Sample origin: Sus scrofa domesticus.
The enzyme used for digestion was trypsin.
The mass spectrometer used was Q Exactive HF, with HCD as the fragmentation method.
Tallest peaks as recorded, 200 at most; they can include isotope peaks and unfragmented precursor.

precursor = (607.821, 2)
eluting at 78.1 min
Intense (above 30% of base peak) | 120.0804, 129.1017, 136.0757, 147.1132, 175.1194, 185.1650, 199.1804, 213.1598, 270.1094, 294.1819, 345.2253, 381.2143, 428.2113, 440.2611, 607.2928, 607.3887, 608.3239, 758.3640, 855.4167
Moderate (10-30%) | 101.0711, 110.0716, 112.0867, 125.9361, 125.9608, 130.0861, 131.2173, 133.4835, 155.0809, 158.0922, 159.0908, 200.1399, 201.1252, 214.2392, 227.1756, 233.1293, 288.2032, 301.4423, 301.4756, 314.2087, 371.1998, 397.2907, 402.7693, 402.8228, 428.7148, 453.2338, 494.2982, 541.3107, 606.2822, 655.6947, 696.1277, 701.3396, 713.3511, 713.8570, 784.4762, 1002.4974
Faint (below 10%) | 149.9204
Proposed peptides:
1. VLFPGC(cam)TPPAR (0.99)
Mods: carbamidomethylation on C6
Molecular formula: C55H87N15O14S
Intensity explained: 30%
Bond coverage: 7 of 10
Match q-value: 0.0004
Measured neutral mass: 1213.627 Da
Residues whose order the peaks leave open: V1-L2, P8-A10
Peak annotations: 112.0867 is imm. R-NH3, 120.0804 is imm. F, 158.0922 is y1-NH3, 175.1194 is y1, 185.1650 is a2, 213.1598 is b2, 428.2113 is y8++, 428.7148 is y8++ 13C, 440.2611 is y4, 541.3107 is y5, 701.3396 is y6, 758.3640 is y7, 855.4167 is y8